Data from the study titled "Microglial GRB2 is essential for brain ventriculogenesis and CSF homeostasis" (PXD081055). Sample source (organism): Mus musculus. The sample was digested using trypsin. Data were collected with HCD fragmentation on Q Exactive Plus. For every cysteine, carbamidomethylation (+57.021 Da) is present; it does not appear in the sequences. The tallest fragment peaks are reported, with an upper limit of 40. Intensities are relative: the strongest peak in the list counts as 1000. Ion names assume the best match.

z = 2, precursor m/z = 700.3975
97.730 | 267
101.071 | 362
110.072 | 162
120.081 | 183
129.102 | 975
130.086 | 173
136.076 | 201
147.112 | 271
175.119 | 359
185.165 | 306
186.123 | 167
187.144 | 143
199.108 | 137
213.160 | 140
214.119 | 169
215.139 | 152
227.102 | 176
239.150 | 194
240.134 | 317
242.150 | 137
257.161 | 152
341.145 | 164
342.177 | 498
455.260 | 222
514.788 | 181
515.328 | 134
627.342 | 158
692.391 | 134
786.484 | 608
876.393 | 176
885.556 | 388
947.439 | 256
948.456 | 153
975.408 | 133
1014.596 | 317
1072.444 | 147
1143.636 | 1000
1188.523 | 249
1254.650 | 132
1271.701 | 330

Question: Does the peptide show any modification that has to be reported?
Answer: No reportable modification.

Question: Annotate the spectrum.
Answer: 175.119 is y1 +R, 515.328 is y4 +VIQ, 786.484 is y7 +SAI, 885.556 is y8 +V, 1014.596 is y9 +E, 1143.636 is y10 +E, 1271.701 is y11 +Q, 257.161 is b2 +KQ, 627.342 is y11-H2O 2+, 239.150 is b2-H2O, 240.134 is b2-NH3, 185.165 is int IV-CO, 213.160 is int IV, 242.150 is int IQ, 101.071 is imm. Q

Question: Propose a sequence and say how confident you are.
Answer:
1) KQEEVSAIVIQR (secure)

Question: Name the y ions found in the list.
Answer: y1, y4, y7, y8, y9, y10 and y11.

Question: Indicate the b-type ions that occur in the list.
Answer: b2.

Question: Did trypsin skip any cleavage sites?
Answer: No cut occurred after K1, so the count is 1.